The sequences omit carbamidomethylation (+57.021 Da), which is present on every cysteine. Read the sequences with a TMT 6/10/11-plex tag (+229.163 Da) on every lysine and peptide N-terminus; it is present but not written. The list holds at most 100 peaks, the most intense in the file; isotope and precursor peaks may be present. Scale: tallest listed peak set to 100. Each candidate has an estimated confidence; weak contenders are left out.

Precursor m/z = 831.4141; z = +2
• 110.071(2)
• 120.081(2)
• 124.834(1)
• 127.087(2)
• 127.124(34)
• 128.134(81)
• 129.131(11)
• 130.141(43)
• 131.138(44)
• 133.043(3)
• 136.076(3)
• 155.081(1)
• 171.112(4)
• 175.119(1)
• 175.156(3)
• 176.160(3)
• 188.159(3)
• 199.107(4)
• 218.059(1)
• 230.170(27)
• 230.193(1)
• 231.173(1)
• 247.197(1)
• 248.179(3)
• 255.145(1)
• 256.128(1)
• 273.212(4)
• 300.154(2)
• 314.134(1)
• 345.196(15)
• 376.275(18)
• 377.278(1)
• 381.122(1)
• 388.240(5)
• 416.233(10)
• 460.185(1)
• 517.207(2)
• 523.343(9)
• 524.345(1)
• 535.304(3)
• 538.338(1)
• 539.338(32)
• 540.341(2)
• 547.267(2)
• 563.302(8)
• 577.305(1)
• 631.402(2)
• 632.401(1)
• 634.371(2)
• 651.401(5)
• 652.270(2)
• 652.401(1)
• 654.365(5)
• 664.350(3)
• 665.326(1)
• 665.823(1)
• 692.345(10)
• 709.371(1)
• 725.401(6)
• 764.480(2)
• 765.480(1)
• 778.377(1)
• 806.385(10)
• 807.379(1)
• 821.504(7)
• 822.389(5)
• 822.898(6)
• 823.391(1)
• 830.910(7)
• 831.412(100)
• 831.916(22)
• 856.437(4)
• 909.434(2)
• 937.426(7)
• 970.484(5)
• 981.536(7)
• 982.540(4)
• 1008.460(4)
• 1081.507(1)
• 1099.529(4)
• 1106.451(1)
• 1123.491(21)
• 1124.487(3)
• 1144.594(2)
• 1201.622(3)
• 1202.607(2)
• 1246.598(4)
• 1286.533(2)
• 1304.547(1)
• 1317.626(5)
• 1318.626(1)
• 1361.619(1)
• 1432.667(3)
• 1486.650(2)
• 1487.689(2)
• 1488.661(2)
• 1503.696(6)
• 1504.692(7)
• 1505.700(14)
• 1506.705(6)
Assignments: 376.275 y1, 539.338 y2, 654.365 y3, 725.401 y4, 856.437 y5, 970.484 y6, 1099.529 y7, 1246.598 y8, 1317.626 y9, 345.196 b1, 416.233 b2, 563.302 b3, 692.345 b4, 806.385 b5, 937.426 b6, 1008.460 b7, 1123.491 b8, 1081.507 y7-18, 388.240 a2, 535.304 a3, 664.350 a4, 909.434 a6, 822.898 precursor-17^2, 831.412 precursor^2, 120.081 imm(F), 136.076 imm(Y), 230.170 whole tag, 127.124 tag reporter, 128.134 tag reporter, 129.131 tag reporter, 130.141 tag reporter, 131.138 tag reporter, 231.173 whole tag+i, 377.278 y1+i, 540.341 y2+i, 831.916 precursor^2+i, 1124.487 b8+i, 1318.626 y9+i
Best hit: DAFENMADYK 0.99
Elemental formula: C68[13C]8H114N14[15N]2O23S | Monoisotopic mass: 1660.8173 Da | Precursor error: -2.2 ppm | Cleavages seen: 9 of 9 | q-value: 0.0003 | From protein: Mucin 13, cell surface associated (MUC13, A0A8V0ZD76) | Protein positions: 375-384 | Residues whose order the peaks leave open: none

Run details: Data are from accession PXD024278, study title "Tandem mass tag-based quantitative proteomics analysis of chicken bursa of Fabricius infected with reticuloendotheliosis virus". The sample was taken from Gallus gallus. Sample details: strain: specific-pathogen-free chicken; material: bursa of Fabricius; fraction: 5. Protease for the digest: trypsin. Spectra were recorded on Q Exactive Plus using HCD fragmentation.